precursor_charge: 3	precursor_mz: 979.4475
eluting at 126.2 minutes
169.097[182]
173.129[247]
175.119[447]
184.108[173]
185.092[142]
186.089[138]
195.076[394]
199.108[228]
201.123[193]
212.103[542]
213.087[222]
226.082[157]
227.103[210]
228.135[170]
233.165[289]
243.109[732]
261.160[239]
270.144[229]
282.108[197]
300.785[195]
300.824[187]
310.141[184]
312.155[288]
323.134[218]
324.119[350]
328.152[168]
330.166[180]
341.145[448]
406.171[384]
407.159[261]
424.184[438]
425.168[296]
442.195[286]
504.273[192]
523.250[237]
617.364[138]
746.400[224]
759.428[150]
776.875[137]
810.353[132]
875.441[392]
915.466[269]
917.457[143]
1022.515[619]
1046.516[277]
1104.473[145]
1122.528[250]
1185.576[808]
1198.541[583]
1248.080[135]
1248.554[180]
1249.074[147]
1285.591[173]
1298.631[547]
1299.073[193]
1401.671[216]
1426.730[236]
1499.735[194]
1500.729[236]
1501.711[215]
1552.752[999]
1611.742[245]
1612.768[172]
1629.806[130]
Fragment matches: 175.119: y1; 504.273: y4; 617.364: y5; 746.400: y6; 875.441: y7; 1022.515: y8; 1185.576: y9; 1426.730: y11; 1104.473: y17^2+; 1198.541: y19^2+; 1248.080: y20^2+; 212.103: b2; 341.145: b3; 442.195: b4; 195.076: b2-NH3; 323.134: b3-H2O; 324.119: b3-NH3; 424.184: b4-H2O; 425.168: b4-NH3; 523.250: b5-H2O; 184.108: a2; 173.129: internal TV-CO; 199.108: internal PE-CO; 201.123: internal TV; 227.103: internal PE; 310.141: internal PET-H2O; 312.155: internal ETV-H2O; 328.152: internal PET; 330.166: internal ETV
Top candidate: NPETVSTDFDEC(+57.02)DKLYFEELSLER
ID confidence: 0.99
Alternatives: none
Modified residues: carbamidomethylation on C12
Theoretical neutral mass: 2935.3069 Da
Error: +4.7 ppm
Intensity explained: 51%
Cleavages seen: 13 of 23
Source protein: Carbamoyl-phosphate synthase [ammonia], mitochondrial (Cps1, P07756)
Location: 1016-1039
Protein's organism: Rattus norvegicus
Measured neutral mass: 2935.321 Da
Peptide ends: one end was not made by the enzyme
Order taken from the database: N1-P2, S6-T7, D8-D13, K14-L15, S21-E23

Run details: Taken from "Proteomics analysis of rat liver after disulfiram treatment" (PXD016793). This one is from Rattus norvegicus. Recorded for this sample: strain: Sprague-Dawley; material: liver; treatment: disulfiram; dose: 100 mg/kg body weight; medium: standard diet; time: 12 weeks. Digestion protease: trypsin. These are HCD spectra acquired on Q Exactive.